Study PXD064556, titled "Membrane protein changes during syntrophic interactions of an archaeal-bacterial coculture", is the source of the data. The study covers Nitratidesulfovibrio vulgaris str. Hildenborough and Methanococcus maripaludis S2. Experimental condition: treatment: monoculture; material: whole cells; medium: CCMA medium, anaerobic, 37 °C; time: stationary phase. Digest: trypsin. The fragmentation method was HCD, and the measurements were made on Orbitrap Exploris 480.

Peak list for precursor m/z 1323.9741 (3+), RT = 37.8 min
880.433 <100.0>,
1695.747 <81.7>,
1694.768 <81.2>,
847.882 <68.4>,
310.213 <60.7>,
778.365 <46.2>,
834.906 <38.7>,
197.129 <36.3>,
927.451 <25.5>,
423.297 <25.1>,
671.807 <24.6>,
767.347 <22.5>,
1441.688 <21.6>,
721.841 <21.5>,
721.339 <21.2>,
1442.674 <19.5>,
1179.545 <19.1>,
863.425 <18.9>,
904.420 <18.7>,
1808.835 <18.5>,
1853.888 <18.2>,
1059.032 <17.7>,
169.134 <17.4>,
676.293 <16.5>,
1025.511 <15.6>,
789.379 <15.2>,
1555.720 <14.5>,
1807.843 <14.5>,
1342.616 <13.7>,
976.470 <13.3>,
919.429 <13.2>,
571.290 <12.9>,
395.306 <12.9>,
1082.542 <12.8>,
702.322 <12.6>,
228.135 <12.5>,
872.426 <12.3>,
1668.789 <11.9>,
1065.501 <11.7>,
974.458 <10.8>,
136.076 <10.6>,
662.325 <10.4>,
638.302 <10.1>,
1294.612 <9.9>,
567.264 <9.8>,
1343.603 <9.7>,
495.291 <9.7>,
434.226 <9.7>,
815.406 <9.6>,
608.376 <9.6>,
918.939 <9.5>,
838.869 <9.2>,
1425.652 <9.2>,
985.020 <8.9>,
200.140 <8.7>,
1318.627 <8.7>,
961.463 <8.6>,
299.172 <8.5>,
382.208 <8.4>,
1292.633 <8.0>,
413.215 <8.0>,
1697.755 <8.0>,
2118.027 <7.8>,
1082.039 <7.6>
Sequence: AFGPGHAEIPSDYVNIGQPVIIPGDMGTASYLMHGTEK - 90%
Explained intensity: 80%
Bonds covered: 21 of 37
Organism: Methanococcus maripaludis
Identified fragments: 880.433 = b9, 1694.768 = y16, 847.882 = y16^2, 310.213 = int. PVI, 778.365 = b15^2, 834.906 = b16^2, 197.129 = int. PV, 927.451 = b18^2, 423.297 = int. PVII, 671.807 = b13^2, 767.347 = b8, 1441.688 = b14, 721.841 = b14^2 13C, 721.339 = b14^2, 1179.545 = b12, 863.425 = b17^2, 904.420 = y17^2, 1808.835 = y17 13C, 1853.888 = b18, 1059.032 = y20^2, 169.134 = int. PV-28, 676.293 = int. PSDYVN, 1025.511 = b20^2, 1555.720 = b15, 1807.843 = y17, 1342.616 = b13, 571.290 = y5, 1082.542 = b21^2 13C, 702.322 = y6, 228.135 = int. NI, 1668.789 = b16, 1065.501 = y9, 136.076 = immonium Y, 638.302 = b7, 1294.612 = y12, 567.264 = b6, 434.226 = y4, 815.406 = y7, 918.939 = b18-17^2, 838.869 = y16-18^2, 1425.652 = y13, 200.140 = int. NI-28, 961.463 = y8-17, 299.172 = int. IGQ, 382.208 = int. GQPV, 413.215 = int. NIGQ, 1082.039 = b21^2